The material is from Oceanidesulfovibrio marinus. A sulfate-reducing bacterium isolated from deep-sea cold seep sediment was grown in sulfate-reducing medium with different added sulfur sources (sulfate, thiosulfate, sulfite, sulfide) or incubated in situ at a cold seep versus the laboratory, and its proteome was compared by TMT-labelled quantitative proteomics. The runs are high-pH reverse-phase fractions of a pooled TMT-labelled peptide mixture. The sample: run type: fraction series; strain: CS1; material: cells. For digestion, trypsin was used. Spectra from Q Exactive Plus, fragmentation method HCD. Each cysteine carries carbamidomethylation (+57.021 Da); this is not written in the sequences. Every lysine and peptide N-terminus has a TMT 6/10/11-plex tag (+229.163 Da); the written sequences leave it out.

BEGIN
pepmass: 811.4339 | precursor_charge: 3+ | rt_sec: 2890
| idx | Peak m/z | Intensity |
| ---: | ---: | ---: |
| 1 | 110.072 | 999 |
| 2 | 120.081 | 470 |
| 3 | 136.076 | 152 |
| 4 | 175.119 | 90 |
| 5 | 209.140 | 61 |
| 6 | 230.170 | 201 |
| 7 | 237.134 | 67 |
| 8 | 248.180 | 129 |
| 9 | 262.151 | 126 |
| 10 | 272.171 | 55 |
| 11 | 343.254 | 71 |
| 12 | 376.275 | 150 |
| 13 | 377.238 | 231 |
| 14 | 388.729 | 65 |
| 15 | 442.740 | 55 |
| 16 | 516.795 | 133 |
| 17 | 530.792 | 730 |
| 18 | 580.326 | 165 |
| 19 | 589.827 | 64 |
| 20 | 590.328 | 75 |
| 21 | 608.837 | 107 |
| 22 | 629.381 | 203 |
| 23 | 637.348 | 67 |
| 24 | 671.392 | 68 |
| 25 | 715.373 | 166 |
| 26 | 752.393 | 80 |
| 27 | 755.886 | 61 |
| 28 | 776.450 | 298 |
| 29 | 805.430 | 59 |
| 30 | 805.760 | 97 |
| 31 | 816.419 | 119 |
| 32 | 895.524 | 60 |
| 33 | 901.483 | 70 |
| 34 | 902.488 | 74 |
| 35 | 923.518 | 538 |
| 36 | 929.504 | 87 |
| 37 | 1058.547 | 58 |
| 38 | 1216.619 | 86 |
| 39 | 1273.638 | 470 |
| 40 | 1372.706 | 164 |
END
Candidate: TALNFFHVGGTEITPLNESR, 0.99
PTMs: only the fixed ones
Molecular formula: C106[13C]4H171N28[15N]O33
Calculated mass: 2431.2699 Da
Explained intensity: 79%
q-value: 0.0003
Measured neutral mass: 2431.280 Da
Order taken from the database: T1-N4, P15-E18
Annotated peaks: 110.07 = H immonium | 120.08 = F immonium | 175.12 = y1+ | 209.14 = internal HV-CO | 230.17 = cleaved tag | 237.13 = internal HV | 262.15 = y2+ | 530.79 = b7++ | 580.33 = b8++ | 608.84 = b9++ | 629.38 = b4+ | 637.35 = b10++ | 715.37 = y6+ | 752.39 = b12++ | 776.45 = b5+ | 805.43 = precursor-H2O+++ | 805.76 = precursor-NH3+++ | 816.42 = y7+ | 895.52 = a6+ | 923.52 = b6+ | 929.50 = y8+ | 1058.55 = y9+ | 1216.62 = y11+ | 1273.64 = y12+ | 1372.71 = y13+